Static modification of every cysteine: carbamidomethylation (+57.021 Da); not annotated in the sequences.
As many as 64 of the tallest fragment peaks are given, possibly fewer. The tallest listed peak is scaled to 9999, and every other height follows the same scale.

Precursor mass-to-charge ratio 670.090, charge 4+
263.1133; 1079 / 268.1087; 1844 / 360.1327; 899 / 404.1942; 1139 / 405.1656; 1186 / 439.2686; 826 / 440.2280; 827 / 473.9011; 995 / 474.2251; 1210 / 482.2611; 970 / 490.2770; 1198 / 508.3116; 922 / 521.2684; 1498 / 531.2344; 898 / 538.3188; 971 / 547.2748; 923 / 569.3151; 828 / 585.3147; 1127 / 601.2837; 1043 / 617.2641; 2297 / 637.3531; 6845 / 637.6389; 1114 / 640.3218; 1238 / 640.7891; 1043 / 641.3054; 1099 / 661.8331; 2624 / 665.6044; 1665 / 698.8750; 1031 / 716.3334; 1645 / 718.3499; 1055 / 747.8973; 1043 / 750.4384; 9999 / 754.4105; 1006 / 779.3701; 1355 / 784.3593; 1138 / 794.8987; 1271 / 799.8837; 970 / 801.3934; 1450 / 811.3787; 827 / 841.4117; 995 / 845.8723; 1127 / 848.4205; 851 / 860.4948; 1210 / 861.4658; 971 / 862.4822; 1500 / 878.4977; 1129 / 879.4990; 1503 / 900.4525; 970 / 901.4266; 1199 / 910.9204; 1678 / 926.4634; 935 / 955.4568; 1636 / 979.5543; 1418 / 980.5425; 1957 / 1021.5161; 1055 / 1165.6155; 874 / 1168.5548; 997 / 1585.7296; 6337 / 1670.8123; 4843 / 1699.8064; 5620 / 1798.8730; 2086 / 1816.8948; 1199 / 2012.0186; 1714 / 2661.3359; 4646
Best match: GGNMKEVFTRFCTGLTQIETLFK
Assignment confidence: highly likely
Modifications: only the fixed ones | Theoretical neutral mass: 2676.3404 Da | Backbone bonds with an ion: 9 of 22 | Species: Mus musculus
Interpreted peaks:
360.1327,b4
474.2251,b9-NH3++
490.2770,y8++
508.3116,y4
617.2641,b6
637.3531,y5
716.3334,b7
750.4384,y6
784.3593,b14-H2O++
860.4948,y7-H2O
861.4658,y7-NH3
878.4977,y7
955.4568,b17-H2O++
979.5543,y8
1585.7296,b14

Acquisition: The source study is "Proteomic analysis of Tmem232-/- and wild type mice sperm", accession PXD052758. Material from Mus musculus was analysed. Protease: trypsin. MS instrument: timsTOF Pro. These are deconvoluted peaks, so an ion of higher charge, the precursor included, can appear at its 1+ m/z.